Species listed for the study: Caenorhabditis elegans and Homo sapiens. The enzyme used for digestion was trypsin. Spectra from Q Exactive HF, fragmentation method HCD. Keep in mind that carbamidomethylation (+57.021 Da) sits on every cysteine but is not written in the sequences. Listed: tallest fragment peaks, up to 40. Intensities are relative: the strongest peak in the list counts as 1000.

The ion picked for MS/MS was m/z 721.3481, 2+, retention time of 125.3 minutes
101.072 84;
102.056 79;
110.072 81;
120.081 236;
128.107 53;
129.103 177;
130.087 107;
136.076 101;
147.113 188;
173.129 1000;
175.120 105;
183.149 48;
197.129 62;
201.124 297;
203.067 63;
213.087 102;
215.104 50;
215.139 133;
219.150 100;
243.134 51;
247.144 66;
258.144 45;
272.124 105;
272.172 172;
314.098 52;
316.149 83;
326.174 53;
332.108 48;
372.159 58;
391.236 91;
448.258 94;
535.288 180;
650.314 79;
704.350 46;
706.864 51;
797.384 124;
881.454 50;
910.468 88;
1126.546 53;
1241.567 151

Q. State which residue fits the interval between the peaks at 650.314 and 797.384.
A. Gap 147.070: phenylalanine (F), residue mass 147.068.

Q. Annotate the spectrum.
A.
- y1 +K, 147.11
- y3 +PF, 391.24
- y4 +G, 448.26
- y5 +S, 535.29
- y6 +D, 650.31
- y7 +F, 797.38
- y8 +L, 910.47
- y10 +SE, 1126.55
- y11 +D, 1241.57
- b2 +TV, 201.12
- b3 +D, 316.15
- y1-H2O, 129.10
- y1-NH3, 130.09
- a2, 173.13
- int DS, 203.07
- int VD, 215.10
- int EL-CO, 215.14
- int EL, 243.13
- int DSE-H2O, 314.10
- int DSE, 332.11
- E immonium, 102.06
- F immonium, 120.08

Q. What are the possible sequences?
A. TVDSELFDSGPFK - 0.99

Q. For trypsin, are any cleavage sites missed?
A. None were missed.